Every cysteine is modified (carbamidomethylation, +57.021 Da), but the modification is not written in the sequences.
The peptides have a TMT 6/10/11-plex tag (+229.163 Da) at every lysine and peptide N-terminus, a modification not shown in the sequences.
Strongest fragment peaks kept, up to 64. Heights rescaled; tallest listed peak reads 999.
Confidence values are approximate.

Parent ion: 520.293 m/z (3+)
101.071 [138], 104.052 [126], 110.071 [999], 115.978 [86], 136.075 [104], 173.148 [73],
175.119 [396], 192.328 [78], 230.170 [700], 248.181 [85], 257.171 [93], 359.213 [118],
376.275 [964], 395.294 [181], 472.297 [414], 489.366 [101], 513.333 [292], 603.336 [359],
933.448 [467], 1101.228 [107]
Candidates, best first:
* ELMQSDLHK (prob. 0.99)
PTMs: only the fixed ones | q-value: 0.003 | Protein: Serine/threonine-protein kinase NLK (NLK, Q9UBE8) | Taxon: Homo sapiens | Observed mass: 1557.857 Da | Cleavage: one end was not made by the enzyme | Order not shown by the fragments: Q4-D6
Assigned peaks: 101.071 imm Q, 104.052 imm M, 110.071 imm H, 230.170 tag ion, 257.171 y2++, 359.213 b1, 376.275 y1, 472.297 b2, 513.333 y2, 603.336 b3, 933.448 b6

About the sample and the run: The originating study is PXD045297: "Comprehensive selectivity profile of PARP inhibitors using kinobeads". The sample analysed here came from Homo sapiens. Recorded for this sample: material: lysate mix of HEK293, K-562, HepG2 cells and placenta; method: kinobeads pull-down, TMT labelled. Proteins were digested with trypsin.